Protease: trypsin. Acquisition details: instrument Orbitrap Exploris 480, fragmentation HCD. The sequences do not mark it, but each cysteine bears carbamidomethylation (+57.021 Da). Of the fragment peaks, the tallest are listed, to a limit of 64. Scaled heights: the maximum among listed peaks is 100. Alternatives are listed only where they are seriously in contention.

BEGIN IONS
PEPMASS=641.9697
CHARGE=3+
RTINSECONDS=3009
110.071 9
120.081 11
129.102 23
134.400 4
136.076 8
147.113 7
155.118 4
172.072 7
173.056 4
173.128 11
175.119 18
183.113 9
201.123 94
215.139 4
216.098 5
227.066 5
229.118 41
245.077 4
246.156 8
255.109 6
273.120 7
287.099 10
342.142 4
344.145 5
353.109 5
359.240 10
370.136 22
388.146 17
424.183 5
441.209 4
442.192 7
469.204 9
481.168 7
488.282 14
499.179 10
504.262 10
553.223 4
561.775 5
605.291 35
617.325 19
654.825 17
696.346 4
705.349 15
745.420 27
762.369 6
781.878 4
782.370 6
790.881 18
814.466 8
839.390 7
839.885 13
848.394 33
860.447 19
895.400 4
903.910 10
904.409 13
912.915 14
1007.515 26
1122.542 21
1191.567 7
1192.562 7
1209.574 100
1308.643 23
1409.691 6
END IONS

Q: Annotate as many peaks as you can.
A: 175.12 (y1), 246.16 (y2), 359.24 (y3), 488.28 (y4), 617.33 (y5), 745.42 (y6), 860.45 (y7), 1007.52 (y8), 504.26 (y8(2+)), 1122.54 (y9), 561.78 (y9(2+)), 1209.57 (y10), 605.29 (y10(2+)), 1308.64 (y11), 654.83 (y11(2+)), 1409.69 (y12), 705.35 (y12(2+)), 762.37 (y13(2+)), 790.88 (y14(2+)), 848.39 (y15(2+)), 912.92 (y16(2+)), 229.12 (b2), 344.15 (b3), 1191.57 (y10-H2O), 696.35 (y12-H2O(2+)), 781.88 (y14-H2O(2+)), 782.37 (y14-NH3(2+)), 839.39 (y15-H2O(2+)), 903.91 (y16-H2O(2+)), 904.41 (y16-NH3(2+)), 201.12 (a2), 172.07 (GN internal), 173.06 (DG internal), 216.10 (NT internal), 227.07 (ED-H2O internal), 245.08 (ED internal), 255.11 (GNT-H2O internal), 273.12 (GNT internal), 287.10 (DGN internal), 388.15 (DGNT internal), 120.08 (imm(F)), 839.89 (y15-H2O(2+) 13C), 1192.56 (y10-H2O 13C)

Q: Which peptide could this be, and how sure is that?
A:
1) VEDGNTVSDFDKEEIAR - 99%

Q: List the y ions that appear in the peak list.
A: y1, y2, y3, y4, y5, y6, y7, y8, y9, y10, y11, y12, y13, y14, y15 and y16.

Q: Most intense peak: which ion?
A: m/z 1209.574 is identified as y10, representing the last 10 residues (SDFDKEEIAR), charge 1+.

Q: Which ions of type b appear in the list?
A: b2 and b3.

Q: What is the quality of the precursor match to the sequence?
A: The calculated value is m/z 641.9692, and the resulting error is +0.8 ppm.